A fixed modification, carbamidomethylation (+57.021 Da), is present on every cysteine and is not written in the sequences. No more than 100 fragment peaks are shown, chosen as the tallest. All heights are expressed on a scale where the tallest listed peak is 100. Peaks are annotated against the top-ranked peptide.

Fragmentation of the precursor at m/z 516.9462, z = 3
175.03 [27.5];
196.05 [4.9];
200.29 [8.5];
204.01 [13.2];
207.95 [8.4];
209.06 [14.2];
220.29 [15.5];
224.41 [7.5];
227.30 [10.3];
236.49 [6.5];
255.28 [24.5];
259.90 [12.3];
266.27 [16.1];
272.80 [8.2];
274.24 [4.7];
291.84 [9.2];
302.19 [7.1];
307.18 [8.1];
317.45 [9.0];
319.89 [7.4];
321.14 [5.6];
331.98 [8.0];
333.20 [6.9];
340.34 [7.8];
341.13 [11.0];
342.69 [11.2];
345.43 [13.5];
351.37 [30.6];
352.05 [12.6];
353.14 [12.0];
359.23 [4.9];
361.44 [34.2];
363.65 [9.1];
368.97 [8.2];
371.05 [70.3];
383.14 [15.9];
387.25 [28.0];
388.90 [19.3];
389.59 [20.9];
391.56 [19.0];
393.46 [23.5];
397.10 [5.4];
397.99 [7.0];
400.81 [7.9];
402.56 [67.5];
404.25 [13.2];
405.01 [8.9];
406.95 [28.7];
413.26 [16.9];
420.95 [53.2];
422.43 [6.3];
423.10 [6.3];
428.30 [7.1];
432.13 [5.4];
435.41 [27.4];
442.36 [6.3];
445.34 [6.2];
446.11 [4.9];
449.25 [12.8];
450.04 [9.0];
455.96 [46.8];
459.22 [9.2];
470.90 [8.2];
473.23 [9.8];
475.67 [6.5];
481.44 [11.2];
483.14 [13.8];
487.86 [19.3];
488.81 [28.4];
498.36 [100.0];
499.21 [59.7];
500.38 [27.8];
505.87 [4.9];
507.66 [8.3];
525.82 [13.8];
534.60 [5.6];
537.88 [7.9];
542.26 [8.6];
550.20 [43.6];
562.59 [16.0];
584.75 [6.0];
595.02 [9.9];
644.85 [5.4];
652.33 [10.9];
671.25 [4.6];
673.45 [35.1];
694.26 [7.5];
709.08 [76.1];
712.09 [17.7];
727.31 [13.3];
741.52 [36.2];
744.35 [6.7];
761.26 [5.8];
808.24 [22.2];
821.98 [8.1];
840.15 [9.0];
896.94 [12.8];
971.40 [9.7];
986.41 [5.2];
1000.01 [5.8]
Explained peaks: [(204.01, "y2 +GK"), (351.37, "y3 +M(+15.99)"), (652.33, "y6 +MAV"), (709.08, "y7 +G"), (808.24, "y8 +V"), (741.52, "b7"), (371.05, "b7++"), (420.95, "b8++ +V"), (449.25, "b9++ +G"), (550.20, "b11++ +MA"), (673.45, "b13++ +VM(+15.99)"), (432.13, "y4-H2O")]
Sequence: SKQQIGVVGMAVM(+15.99)GK (prob. 0.95)
Modifications: oxidation on M13; Theoretical neutral mass: 1547.8164 Da; Precursor mass error: +0.3 ppm; Bond coverage: 6 of 14; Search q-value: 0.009; From protein: 6-phosphogluconate dehydrogenase, decarboxylating (C8U37_10721, A0A2T5ILF1); Location: 2-16; Taxon: Trichococcus patagoniensis; Observed mass: 1547.817 Da; Order not fixed by the main ion series: S1-V7, M10-A11, G14-K15

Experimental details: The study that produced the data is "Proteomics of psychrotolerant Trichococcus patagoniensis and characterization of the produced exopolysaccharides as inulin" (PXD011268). Organism: Trichococcus patagoniensis. Protease for the digest: trypsin. The peptide ions were fragmented by CID; the mass spectrometer was LTQ Orbitrap. Low-resolution MS/MS; allow 0.5 m/z on fragment masses.